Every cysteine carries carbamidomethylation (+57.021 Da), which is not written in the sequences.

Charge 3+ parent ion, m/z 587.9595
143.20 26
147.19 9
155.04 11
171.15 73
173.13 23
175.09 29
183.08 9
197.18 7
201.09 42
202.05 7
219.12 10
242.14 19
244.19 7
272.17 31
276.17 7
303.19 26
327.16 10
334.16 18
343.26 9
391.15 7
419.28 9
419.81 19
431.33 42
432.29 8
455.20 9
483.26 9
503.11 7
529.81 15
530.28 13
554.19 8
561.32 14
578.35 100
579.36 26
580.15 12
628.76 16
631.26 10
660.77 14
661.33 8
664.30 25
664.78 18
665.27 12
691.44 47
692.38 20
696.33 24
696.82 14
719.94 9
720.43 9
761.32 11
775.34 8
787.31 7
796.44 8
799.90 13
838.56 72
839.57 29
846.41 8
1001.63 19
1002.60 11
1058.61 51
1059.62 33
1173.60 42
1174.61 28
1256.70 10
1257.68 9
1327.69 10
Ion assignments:
171.15 b2+
175.09 y1+
242.14 b3+
303.19 y2+
343.26 a4+
419.81 y6++
431.33 y3+
432.29 y3+ isotope
529.81 y8++
561.32 y4-NH3+ or a6+
578.35 y4+
579.36 y4+ isotope
660.77 y10++
691.44 y5+
692.38 y5+ isotope
696.33 y11++
761.32 b8+
787.31 y13-H2O++
796.44 y13++
838.56 y6+
839.57 y6+ isotope
1001.63 y7+
1002.60 y7+ isotope
1058.61 y8+
1059.62 y8+ isotope
1173.60 y9+
1174.61 y9+ isotope
Best candidate: VAAEAM(+15.99)DGYFIFKQR
Certainty: 99%
Modifications: oxidation on M6
Calculated mass: 1760.8556 Da
Precursor error: +0.6 ppm
Intensity explained: 63%
Backbone bonds with an ion: 13 of 14
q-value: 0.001
Protein: Uncharacterized protein (CHLRE_08g368500v5, A8J450)
Residues: 80-94
Neutral mass: 1760.857 Da

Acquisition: The origin of the sample is Chlamydomonas reinhardtii. Conditions of this sample: material: cells; genotype: expressing Venus-3xFLAG-tagged chloroplast protein; treatment: anti-FLAG affinity purification; medium: TP medium, air bubbling, 150 umol photons m-2 s-1 light; extract: FLAG pull-down eluate, in-gel tryptic digest. enzyme=trypsin. The experiment used Orbitrap Fusion Lumos as its mass spectrometer. Fragment tolerance: 0.5 m/z.